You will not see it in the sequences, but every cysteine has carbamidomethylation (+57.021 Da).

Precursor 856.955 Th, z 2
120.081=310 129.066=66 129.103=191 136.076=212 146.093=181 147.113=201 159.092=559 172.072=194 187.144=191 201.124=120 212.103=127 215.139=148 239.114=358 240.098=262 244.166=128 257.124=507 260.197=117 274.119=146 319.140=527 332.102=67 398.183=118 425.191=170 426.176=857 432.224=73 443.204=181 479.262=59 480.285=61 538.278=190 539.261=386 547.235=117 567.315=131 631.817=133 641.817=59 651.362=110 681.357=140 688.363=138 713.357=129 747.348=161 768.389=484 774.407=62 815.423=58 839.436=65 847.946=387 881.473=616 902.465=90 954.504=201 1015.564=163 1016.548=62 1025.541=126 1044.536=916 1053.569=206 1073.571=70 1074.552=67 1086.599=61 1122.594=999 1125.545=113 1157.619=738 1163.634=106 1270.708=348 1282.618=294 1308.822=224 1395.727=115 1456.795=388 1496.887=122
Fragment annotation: {"147.113": "y1", "260.197": "y2", "480.285": "y4", "567.315": "y5", "681.357": "y6", "768.389": "y7", "881.473": "y8", "1044.536": "y9", "1157.619": "y10", "1270.708": "y11", "1456.795": "y12", "257.124": "b2", "443.204": "b3", "129.103": "y1-H2O", "239.114": "b2-H2O", "240.098": "b2-NH3", "425.191": "b3-H2O", "426.176": "b3-NH3", "538.278": "b4-H2O", "539.261": "b4-NH3", "651.362": "b5-H2O", "847.946": "precursor-H2O++", "201.124": "internal LS", "136.076": "imm Y", "159.092": "imm W"}
Best match: QQWLLYLSNSGYLK
Estimated confidence: confident, 99%
Modifications: none | Monoisotopic mass: 1711.8934 Da | Bonds covered: 11 of 13 | Protein match: Nuclear pore complex protein Nup205 (NUP205, Q92621) | Observed mass: 1711.895 Da | Order not fixed by the main ion series: G11-Y12
Probably mixed in: GNFLCPAGALSFNAFK, 2+, precursor 857.42. Ions: b2 172.072, b3 319.140, b4 432.224, y4 479.262, y6 713.357, y9 954.504, y10 1025.541, y11 1122.594, y12 1282.618

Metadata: Biological source: Homo sapiens. Conditions of this sample: run type: fraction series; strain: Hep3B; material: cells; health: hepatocellular carcinoma; method: Q Exactive, data-dependent LC-MS/MS; fraction: fraction 19. Fragmentation mode: HCD.